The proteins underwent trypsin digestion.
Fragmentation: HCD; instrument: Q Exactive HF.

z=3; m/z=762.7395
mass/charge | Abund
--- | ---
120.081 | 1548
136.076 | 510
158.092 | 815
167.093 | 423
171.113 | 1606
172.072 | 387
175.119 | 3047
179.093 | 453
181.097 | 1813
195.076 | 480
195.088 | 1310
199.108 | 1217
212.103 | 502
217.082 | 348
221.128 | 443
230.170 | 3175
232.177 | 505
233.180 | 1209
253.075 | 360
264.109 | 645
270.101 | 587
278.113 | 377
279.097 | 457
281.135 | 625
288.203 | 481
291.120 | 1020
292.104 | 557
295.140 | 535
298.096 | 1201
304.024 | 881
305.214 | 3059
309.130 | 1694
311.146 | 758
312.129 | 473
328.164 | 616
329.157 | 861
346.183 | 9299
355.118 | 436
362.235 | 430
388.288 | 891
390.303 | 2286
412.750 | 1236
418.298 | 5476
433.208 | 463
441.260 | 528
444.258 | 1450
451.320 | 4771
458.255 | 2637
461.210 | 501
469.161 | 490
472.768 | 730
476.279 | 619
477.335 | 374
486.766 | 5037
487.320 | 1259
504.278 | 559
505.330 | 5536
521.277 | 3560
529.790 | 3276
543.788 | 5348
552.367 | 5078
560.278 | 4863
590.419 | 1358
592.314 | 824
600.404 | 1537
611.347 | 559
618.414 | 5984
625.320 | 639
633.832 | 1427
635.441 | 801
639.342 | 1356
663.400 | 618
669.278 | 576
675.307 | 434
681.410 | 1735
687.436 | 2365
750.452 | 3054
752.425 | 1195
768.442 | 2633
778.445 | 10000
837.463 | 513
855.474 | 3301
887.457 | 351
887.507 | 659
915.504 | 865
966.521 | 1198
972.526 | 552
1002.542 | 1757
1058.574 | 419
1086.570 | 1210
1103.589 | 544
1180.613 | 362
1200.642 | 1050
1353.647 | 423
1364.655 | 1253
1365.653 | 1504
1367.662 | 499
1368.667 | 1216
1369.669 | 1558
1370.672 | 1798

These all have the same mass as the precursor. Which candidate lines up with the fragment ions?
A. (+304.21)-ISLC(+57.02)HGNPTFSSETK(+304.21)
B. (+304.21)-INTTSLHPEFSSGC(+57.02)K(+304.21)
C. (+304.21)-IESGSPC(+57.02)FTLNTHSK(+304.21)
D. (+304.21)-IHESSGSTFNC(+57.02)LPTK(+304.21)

A - (+304.21)-ISLC(+57.02)HGNPTFSSETK(+304.21).

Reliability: 99%
Peak identities: 120.081 (F immonium) | 167.093 (int(HG-CO)) | 171.113 (int(PT-CO)) | 172.072 (int(GN)) | 181.097 (int(PT-H2O)) | 195.088 (int(HG)) | 199.108 (int(PT)) | 212.103 (int(NP)) | 217.082 (int(SE)) | 270.101 (int(C(+57.02)H-CO)) | 298.096 (int(C(+57.02)H)) | 305.214 (whole tag) | 309.130 (int(HGN)) | 355.118 (int(C(+57.02)HG)) | 390.303 (a(1)) | 418.298 (b(1)) | 433.208 (int(PTFS)) | 451.320 (y(1)) | 458.255 (b(5)++) | 469.161 (int(C(+57.02)HGN)) | 477.335 (a(2)) | 486.766 (b(6)++) | 487.320 (b(2)-H2O) | 505.330 (b(2)) | 543.788 (b(7)++) | 552.367 (y(2)) | 590.419 (a(3)) | 592.314 (b(8)++) | 600.404 (b(3)-H2O) | 618.414 (b(3)) | 633.832 (b(9)-H2O++) | 663.400 (y(3)-H2O) | 681.410 (y(3)) | 750.452 (a(4)) | 768.442 (y(4)) | 778.445 (b(4)) | 837.463 (y(5)-H2O) | 855.474 (y(5)) | 887.507 (a(5)) | 915.504 (b(5)) | 972.526 (b(6)) | 1002.542 (y(6)) | 1058.574 (a(7)) | 1086.570 (b(7)) | 1103.589 (y(7)) | 1200.642 (y(8))
Apparently also in the isolation window: (+304.21)-GNYLVDVDGNR, 2+, precursor 763.40. Ions: 175.119 (y(1)) | 346.183 (y(3)) | 461.210 (y(4)) | 476.279 (b(2)) | 560.278 (y(5)) | 639.342 (b(3)) | 675.307 (y(6)) | 752.425 (b(4)) | 887.457 (y(8)) | 966.521 (b(6)) | 1180.613 (b(8))